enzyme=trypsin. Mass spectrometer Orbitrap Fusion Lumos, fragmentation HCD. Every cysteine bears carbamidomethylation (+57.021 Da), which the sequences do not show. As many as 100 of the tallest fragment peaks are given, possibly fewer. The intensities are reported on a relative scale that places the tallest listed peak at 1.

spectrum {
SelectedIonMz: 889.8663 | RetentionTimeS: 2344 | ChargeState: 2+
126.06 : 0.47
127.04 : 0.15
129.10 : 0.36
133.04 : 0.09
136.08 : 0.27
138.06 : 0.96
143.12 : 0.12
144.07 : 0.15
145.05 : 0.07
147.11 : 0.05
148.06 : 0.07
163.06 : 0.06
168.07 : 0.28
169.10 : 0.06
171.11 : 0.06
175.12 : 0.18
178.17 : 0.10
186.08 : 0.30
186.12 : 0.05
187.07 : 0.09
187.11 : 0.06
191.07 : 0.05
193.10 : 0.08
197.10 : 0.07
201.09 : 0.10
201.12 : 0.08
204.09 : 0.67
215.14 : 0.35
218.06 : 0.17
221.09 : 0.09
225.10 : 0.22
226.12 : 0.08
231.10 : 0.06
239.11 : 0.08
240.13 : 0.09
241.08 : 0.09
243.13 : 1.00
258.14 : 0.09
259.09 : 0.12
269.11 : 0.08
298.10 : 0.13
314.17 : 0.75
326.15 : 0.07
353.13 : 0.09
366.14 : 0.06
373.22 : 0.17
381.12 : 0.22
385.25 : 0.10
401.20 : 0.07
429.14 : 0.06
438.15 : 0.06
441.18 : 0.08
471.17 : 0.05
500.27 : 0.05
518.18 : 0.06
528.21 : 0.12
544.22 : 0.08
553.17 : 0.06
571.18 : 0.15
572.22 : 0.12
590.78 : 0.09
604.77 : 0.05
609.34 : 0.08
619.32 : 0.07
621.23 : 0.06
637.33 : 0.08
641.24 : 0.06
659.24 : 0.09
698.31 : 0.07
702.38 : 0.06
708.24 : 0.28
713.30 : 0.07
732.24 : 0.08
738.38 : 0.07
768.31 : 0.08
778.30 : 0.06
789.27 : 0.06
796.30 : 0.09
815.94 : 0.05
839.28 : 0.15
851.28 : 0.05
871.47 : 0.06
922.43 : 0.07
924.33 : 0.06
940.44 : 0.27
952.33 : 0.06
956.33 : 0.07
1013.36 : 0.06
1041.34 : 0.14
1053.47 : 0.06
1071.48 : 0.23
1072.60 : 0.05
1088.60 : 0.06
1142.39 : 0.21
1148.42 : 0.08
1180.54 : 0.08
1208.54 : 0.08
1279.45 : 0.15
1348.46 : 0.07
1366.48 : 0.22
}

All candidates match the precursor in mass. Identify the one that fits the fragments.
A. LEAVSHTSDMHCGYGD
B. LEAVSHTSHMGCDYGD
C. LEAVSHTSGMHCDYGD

Choice A (LEAVSHTSDMHCGYGD). b and y ions matched in the spectrum: 18 for A, 11 for B and 11 for C.

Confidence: high
Ions assigned: imm. C(cam) = 133.04; imm. Y = 136.08; y2 = 191.07; a2 = 215.14; int. AVS-H2O = 240.13; b2 = 243.13; int. AVS = 258.14; b3 = 314.17; int. SHT = 326.15; int. CGY = 381.12; int. MHC = 429.14; int. CGYG = 438.15; int. HTSD = 441.18; int. SDMH = 471.17; b5 = 500.27; int. HCGY = 518.18; y5-H2O = 553.17; y5 = 571.18; b11²⁺ = 604.77; a6 = 609.34; b6-H2O = 619.32; b6 = 637.33; y6 = 708.24; b13²⁺ = 713.30; b7 = 738.38; y7 = 839.28; b9-H2O = 922.43; b9 = 940.44; y9 = 1041.34; b10-H2O = 1053.47; b10 = 1071.48; y10 = 1142.39; a11 = 1180.54; b11 = 1208.54; y11 = 1279.45; y12-H2O = 1348.46; y12 = 1366.48